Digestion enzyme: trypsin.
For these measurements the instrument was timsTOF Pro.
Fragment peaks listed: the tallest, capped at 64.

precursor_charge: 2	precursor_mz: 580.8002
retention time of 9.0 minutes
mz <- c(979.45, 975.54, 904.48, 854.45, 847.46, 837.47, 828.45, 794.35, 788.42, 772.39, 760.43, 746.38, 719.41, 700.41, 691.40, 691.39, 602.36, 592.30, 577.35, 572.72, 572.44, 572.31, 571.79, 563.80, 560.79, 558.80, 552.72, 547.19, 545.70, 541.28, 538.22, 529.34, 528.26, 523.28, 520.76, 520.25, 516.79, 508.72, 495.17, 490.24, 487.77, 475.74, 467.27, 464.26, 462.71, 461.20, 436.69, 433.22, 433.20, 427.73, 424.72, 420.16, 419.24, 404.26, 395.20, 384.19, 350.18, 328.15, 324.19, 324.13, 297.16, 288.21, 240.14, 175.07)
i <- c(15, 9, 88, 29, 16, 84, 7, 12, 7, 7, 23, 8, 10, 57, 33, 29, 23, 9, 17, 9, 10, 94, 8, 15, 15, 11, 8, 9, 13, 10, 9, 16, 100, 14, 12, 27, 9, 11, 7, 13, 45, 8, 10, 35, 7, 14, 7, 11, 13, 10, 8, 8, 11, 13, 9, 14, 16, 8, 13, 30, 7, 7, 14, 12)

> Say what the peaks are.
288.21 = y2; 529.34 = y4; 700.41 = y6; 837.47 = y7; 419.24 = y7^2; 487.77 = y8^2; 523.28 = y9^2; 324.13 = b3; 571.79 = parent-H2O^2

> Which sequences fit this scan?
DAHHGNLQIR - very strong, 99%

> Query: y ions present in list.
y2, y4, y6, y7, y8 and y9.

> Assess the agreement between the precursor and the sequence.
We calculate m/z 580.7996, so the error is +1.0 ppm.